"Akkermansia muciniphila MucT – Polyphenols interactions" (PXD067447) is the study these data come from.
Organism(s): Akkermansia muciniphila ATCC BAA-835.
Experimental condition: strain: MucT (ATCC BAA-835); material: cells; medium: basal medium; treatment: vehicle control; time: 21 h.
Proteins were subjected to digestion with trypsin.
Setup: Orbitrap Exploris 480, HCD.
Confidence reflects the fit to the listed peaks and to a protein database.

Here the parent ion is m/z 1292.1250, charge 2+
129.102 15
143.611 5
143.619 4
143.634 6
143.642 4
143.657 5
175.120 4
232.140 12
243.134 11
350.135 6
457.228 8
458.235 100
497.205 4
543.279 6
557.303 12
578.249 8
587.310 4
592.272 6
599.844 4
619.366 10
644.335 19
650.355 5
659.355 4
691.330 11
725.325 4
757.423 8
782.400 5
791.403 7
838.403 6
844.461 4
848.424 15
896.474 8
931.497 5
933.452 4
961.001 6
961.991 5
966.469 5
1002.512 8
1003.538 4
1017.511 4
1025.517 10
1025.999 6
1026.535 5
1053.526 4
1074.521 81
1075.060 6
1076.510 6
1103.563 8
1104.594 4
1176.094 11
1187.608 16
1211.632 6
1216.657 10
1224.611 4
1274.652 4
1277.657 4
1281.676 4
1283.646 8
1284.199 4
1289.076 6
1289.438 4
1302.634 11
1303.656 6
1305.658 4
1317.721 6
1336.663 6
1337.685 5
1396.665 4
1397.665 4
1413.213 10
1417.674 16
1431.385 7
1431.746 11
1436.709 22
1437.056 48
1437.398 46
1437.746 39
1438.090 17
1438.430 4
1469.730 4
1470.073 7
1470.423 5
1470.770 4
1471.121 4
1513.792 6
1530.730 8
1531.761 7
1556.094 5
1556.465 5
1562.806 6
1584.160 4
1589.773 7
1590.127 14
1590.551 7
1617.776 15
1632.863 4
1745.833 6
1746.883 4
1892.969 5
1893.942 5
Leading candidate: IEVDYAFQSLDDLPEGFSVPEGR, 0.90
Mods: none; Molecular formula: C116H171N27O40; Calculated monoisotopic mass: 2582.2177 Da; Intensity explained: 38%; Cleavages seen: 17 of 22; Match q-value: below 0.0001; From protein: Nucleotidyl transferase domain-containing protein (Amuc_0031, B2UL89); Residues: 61-83; Taxon: Akkermansia muciniphila
Fragment annotation:
175.120 y1
232.140 y2
243.134 b2
350.135 int. DYA
457.228 b4
458.235 y4
497.205 int. DYAF
557.303 y5
644.335 y6
691.330 b6
791.403 y7
838.403 b7
848.424 y8
1074.521 y10
1187.608 y11
1302.634 y12
1417.674 y13
1530.730 y14
1617.776 y15
1745.833 y16